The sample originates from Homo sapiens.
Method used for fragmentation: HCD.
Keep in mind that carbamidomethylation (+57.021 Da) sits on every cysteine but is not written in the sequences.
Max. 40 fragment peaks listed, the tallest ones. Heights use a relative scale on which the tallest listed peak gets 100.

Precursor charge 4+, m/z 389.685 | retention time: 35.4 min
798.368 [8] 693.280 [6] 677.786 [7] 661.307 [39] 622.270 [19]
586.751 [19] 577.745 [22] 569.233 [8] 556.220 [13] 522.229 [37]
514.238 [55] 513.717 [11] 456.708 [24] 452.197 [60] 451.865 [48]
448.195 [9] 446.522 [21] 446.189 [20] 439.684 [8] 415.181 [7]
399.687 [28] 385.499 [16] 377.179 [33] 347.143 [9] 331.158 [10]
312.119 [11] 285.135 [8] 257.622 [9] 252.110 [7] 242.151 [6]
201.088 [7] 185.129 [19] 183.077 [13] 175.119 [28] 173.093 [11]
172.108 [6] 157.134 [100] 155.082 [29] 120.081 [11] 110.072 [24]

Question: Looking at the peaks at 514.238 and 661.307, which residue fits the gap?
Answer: That is a gap of 147.069, so it matches phenylalanine (F) (residue mass 147.068).

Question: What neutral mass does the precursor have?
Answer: Neutral mass: 1554.711 Da; formula: (m/z − 1.00728) × 4.

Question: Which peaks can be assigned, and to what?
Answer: Imm-H = 110.072; Imm-F = 120.081; a2 = 157.134; int AE-CO = 173.093; y1 = 175.119; int AE-H2O = 183.077; b2 = 185.129; int AE = 201.088; int LQ = 242.151; int NH = 252.110; y4(2+) = 257.622; int HF = 285.135; y5(2+) = 331.158; y3 = 377.179; y6(2+) = 399.687; y10(3+) = 415.181; y7-NH3(2+) = 448.195; y7(2+) = 456.708; y8-NH3(2+) = 513.717; y4 = 514.238; y8(2+) = 522.229; y9-H2O(2+) = 577.745; y9(2+) = 586.751; y10(2+) = 622.270; y5 = 661.307; y11-NH3(2+) = 677.786; y6 = 798.368

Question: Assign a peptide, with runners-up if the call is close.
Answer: ALQAEMNHFHSN[Deamidated]R [0.99]

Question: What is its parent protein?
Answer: Sorting nexin-9 (SNX9, Q9Y5X1), residues 547 to 559.